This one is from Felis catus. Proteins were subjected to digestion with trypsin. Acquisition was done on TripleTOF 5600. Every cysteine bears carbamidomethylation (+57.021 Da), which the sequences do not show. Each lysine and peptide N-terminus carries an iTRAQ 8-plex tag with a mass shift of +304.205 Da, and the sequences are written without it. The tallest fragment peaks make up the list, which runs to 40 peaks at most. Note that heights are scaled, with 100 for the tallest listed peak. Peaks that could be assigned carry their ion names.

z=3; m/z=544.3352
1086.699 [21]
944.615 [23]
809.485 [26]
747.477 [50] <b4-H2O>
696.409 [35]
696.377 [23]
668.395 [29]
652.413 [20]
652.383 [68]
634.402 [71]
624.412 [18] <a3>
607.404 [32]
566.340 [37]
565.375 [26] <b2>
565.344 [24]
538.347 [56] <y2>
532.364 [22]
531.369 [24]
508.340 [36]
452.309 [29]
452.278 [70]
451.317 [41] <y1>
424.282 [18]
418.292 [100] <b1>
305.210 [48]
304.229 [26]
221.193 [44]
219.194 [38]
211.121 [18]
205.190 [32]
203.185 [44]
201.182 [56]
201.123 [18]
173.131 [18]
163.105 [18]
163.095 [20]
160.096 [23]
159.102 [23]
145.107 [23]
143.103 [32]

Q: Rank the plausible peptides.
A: IFSILSQSK - 95%